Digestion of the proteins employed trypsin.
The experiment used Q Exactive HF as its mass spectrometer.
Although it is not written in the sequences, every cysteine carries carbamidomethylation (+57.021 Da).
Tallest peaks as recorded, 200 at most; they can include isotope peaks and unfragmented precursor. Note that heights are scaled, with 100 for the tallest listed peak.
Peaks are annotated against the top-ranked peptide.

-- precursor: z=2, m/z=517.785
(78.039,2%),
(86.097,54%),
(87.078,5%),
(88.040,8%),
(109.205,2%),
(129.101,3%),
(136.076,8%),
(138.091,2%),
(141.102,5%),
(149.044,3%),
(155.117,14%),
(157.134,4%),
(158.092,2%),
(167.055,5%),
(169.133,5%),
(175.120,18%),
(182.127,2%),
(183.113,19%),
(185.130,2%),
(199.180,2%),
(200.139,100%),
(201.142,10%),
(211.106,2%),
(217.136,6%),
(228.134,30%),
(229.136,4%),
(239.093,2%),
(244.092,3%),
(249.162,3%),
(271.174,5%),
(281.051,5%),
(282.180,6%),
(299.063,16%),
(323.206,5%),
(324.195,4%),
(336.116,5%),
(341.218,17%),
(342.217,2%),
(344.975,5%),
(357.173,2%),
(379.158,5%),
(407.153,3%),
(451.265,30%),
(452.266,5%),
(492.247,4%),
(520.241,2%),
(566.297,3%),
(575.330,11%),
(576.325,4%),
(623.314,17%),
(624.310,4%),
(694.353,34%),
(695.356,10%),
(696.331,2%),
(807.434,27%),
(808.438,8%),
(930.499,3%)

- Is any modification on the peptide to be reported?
  No modification to report.

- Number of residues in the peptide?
  9 residues long.

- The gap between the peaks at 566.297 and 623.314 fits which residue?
  The gap equals 57.017 and corresponds to glycine (G), which has a residue mass of 57.021.

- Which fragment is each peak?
  86.097 = L/I immonium, 88.040 = D immonium, 136.076 = Y immonium, 157.134 = LA-CO internal, 158.092 = y1-NH3+, 175.120 = y1+, 185.130 = LA internal, 200.139 = a2+, 201.142 = a2+ 13C, 211.106 = b2-NH3+, 228.134 = b2+, 229.136 = b2+ 13C, 244.092 = AGD internal, 271.174 = y2-NH3+, 323.206 = b3-H2O+, 324.195 = b3-NH3+, 341.218 = b3+, 407.153 = AGDY internal, 451.265 = y3+, 452.266 = y3+ 13C, 566.297 = y4+, 623.314 = y5+, 694.353 = y6+, 695.356 = y6+ 13C, 807.434 = y7+, 808.438 = y7+ 13C

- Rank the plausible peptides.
  NLLAGDYIR - firm, 99%

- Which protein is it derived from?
  Xaa-Pro dipeptidyl-peptidase (pepX, Q04L26, Streptococcus pneumoniae), residues 409 to 417.

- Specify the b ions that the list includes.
  b2 and b3.

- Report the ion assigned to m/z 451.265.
  m/z 451.265 is assigned as y3+, that is, the last 3 residues (YIR), charge 1+.